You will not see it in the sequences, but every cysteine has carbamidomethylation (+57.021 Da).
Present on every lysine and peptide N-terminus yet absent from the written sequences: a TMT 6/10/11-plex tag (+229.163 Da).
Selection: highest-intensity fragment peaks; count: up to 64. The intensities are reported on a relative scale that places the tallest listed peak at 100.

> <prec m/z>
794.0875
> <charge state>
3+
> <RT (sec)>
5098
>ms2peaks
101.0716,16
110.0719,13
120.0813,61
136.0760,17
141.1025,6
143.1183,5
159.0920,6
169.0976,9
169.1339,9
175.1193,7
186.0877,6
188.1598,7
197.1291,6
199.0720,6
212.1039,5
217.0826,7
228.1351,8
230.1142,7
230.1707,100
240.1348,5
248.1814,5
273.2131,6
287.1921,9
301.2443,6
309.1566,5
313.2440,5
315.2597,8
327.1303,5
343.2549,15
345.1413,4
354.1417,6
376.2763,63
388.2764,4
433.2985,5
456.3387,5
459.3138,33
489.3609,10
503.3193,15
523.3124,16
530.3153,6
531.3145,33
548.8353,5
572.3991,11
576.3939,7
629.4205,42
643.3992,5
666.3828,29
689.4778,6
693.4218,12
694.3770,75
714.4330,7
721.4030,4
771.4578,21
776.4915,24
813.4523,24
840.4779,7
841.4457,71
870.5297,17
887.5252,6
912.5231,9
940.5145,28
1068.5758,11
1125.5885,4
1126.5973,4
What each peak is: 376.2763 y1, 523.3124 y2, 693.4218 y4, 287.1921 b1, 531.3145 b3, 694.3770 b4, 841.4457 b5, 940.5145 b6, 1068.5758 b7, 1125.5885 b8, 459.3138 y2-CH4SO, 572.3991 y3-CH4SO, 629.4205 y4-CH4SO, 776.4915 y5-CH4SO, 503.3193 a3, 666.3828 a4, 813.4523 a5, 912.5231 a6, 186.0877 internal QG, 199.0720 internal DT-H2O, 212.1039 internal TQ-H2O, 217.0826 internal DT, 228.1351 internal VQ, 230.1142 internal TQ, 327.1303 internal DTQ-H2O, 345.1413 internal DTQ, 101.0716 imm(Q), 120.0813 imm(F), 136.0760 imm(Y), 230.1707 intact tag, 1126.5973 b8 iso1
Peptide: GPFYFVQGADTQFGLM(ox)K
Certainty: 0.99
Monoisotopic mass: 2379.2339 Da
Precursor error: +2.8 ppm
Cleavages seen: 10 of 16
Taxon: Mus musculus
Precursor neutral mass: 2379.241 Da

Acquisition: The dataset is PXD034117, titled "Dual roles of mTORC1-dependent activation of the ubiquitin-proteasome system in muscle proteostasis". Sample species: Mus musculus. Gastrocnemius or tibialis anterior lysed in SDC, trypsin digested, TMT 10-plex labeled, high-pH fractionated into 12 fractions; nanoLC (EASY-nLC 1000, C18, 90 min gradient) on Q Exactive HF, HCD. Conditions of this sample: material: skeletal muscle. Digestion was done with trypsin. The experiment used Q Exactive HF as its mass spectrometer.